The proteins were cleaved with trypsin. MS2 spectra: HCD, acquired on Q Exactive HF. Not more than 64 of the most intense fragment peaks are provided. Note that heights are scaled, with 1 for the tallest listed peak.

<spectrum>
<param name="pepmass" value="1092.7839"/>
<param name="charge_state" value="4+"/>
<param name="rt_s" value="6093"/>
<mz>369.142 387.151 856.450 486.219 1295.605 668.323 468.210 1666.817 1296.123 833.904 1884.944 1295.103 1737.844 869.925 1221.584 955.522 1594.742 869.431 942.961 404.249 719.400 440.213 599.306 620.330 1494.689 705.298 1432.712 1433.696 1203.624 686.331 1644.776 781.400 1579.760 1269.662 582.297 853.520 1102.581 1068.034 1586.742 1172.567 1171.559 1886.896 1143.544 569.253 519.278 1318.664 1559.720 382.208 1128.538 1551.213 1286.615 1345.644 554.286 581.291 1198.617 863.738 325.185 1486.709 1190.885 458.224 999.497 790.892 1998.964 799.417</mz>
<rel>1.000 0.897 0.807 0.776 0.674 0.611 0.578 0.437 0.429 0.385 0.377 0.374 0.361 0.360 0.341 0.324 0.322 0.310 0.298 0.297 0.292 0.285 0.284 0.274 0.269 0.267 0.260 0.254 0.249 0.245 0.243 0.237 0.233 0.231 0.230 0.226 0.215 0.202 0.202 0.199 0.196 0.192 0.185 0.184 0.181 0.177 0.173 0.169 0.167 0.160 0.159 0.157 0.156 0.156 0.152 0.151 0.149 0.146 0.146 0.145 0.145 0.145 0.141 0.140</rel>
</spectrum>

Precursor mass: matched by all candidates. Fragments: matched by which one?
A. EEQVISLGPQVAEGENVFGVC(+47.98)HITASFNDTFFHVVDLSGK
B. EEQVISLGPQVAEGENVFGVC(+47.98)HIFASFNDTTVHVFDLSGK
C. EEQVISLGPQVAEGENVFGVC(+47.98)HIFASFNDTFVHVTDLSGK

Select C (EEQVISLGPQVAEGENVFGVC(+47.98)HIFASFNDTFVHVTDLSGK).

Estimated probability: 85%
Explained peaks: {"internal-PQV": 325.185, "b(3)-H2O": 369.142, "internal-GPQV": 382.208, "b(3)": 387.151, "y(4)": 404.249, "a(4)": 458.224, "b(4)-H2O": 468.210, "b(4)": 486.219, "y(5)": 519.278, "b(5)-H2O": 581.291, "b(5)": 599.306, "y(6)": 620.330, "b(6)-H2O": 668.323, "b(6)": 686.331, "y(7)": 719.400, "b(7)-H2O": 781.400, "b(7)": 799.417, "y(15)^2": 833.904, "b(8)": 856.450, "y(23)^3": 863.738, "y(16)^2": 869.431, "y(17)^2": 942.961, "y(9)": 955.522, "y(18)^2": 999.497, "y(19)^2": 1068.034, "y(10)": 1102.581, "y(20)^2": 1143.544, "y(32)^3": 1171.559, "y(11)": 1203.624, "y(22)^2": 1221.584, "y(23)-NH3^2": 1286.615, "y(23)^2": 1295.103, "y(23)^2+i": 1295.605, "y(12)": 1318.664, "y(13)": 1432.712, "y(27)^2": 1494.689, "y(14)": 1579.760, "y(29)^2": 1594.742, "y(15)": 1666.817, "y(16)": 1737.844, "y(17)": 1884.944}